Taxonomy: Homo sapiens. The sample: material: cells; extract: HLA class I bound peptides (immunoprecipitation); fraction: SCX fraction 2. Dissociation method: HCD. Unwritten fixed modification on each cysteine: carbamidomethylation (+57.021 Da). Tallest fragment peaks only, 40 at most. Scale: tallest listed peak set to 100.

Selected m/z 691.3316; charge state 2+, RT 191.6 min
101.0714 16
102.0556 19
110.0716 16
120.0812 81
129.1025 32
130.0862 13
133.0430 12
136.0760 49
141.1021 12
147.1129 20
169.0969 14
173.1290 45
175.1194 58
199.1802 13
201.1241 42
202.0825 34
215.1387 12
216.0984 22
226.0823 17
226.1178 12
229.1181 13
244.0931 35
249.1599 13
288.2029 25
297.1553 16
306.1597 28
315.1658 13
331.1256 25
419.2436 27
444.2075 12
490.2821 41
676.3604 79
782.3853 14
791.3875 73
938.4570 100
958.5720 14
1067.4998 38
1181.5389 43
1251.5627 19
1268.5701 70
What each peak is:
y1+ +R: 175.1194
y2+ +M: 306.1597
y3+ +L: 419.2436
y4+ +A: 490.2821
y5+ +W: 676.3604
y6+ +D: 791.3875
y7+ +F: 938.4570
y8+ +Q(+0.98): 1067.4998
y9+ +N: 1181.5389
y10+ +S: 1268.5701
b2+ +IS: 201.1241
b3+ +N: 315.1658
b4+ +Q(+0.98): 444.2075
y10-NH3+: 1251.5627
b3-H2O+: 297.1553
a2+: 173.1290
int. SN: 202.0825
int. NQ(+0.98)-CO: 216.0984
int. NQ(+0.98): 244.0931
int. SNQ(+0.98): 331.1256
imm(F): 120.0812
Best match: ISNQ(+0.98)FDWALMR [very strong, 99%]
Chemical formula: C62H92N16O18S
Share of listed intensity explained: 73%
Species: Homo sapiens
Order taken from the database: none